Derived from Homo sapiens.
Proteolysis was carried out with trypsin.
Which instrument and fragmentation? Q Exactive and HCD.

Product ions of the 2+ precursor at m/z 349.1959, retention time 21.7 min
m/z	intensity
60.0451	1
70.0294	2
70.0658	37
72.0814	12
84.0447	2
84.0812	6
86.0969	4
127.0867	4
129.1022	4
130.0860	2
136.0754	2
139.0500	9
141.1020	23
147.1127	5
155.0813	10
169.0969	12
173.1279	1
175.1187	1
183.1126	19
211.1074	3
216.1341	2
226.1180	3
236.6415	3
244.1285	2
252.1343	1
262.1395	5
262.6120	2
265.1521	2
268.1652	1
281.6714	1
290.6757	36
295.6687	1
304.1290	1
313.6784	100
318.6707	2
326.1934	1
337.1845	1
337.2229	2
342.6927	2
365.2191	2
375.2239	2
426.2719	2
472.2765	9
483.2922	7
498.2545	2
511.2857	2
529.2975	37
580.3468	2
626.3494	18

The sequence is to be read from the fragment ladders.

Precursor record: m/z 349.1959 | charge 2+ | neutral mass 696.377 Da.

We read the y series from the C-terminus, starting from water plus a proton (19.018):
y1 147.1127: +128.0949 = K
y2 262.1395: +115.0268 = a mass that would fit D
y3 375.2239: +113.0844 = L/I
y4 472.2765: +97.0526 = P
y5 529.2975: +57.0210 = G
y6 626.3494: +97.0519 = P
MH+ minus the last y ion: 71.04 = A

b ladder from the N-terminus, baseline proton = 1.007:
b2 169.0969: +168.0896 = a gap (could be A + P, in either order)
b3 226.1180: +57.0211 = G

Partial sequence: APGPL[115.0268 Da]K. L is written for L/I.

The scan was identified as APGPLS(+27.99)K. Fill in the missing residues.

The gap of 115.0268 is S(+27.99), calculated 115.027.
Calculated mass 696.381 Da; observed 696.377 Da.

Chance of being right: 90%
Assigned peaks:
147.1127 → y1+
262.1395 → y2+
375.2239 → y3+
472.2765 → y4+
236.6415 → y4++
529.2975 → y5+
265.1521 → y5++
626.3494 → y6+
313.6784 → y6++
169.0969 → b2+
226.1180 → b3+
129.1022 → y1-H2O+
130.0860 → y1-NH3+
244.1285 → y2-H2O+
511.2857 → y5-H2O+
141.1020 → a2+
127.0867 → int PG-CO
155.0813 → int PG
252.1343 → int PGP
268.1652 → int GPL
365.2191 → int PGPL
70.0658 → P immonium
84.0812 → K-NH3 immonium
86.0969 → L/I immonium